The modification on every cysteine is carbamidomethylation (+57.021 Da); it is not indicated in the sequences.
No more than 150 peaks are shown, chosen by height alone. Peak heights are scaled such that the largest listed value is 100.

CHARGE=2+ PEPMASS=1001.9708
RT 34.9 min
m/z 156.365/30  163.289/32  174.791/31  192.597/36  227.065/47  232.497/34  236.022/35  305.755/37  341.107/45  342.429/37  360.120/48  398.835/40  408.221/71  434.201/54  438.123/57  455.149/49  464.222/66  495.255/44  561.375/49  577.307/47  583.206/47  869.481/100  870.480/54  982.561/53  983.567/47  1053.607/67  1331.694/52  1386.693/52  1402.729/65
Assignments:
* 227.065 = b2-H2O
* 341.107 = b3-H2O
* 455.149 = b4-H2O
* 583.206 = b5-H2O
* 869.481 = y7
* 870.480 = y7 M+1
* 982.561 = y8
* 983.567 = y8 M+1
* 1053.607 = y9
* 1331.694 = y11
* 1402.729 = y12
Match: EDNNQADYAIIH(ox)NTLQK
Probability: 30%
Lower-ranked matches: something else (prob. 70%)
Measured neutral mass: 2001.927 Da

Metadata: Sample organism: Flavobacterium johnsoniae UW101. Digestion protease: trypsin. Tandem mass spectra were obtained on Orbitrap Fusion Lumos.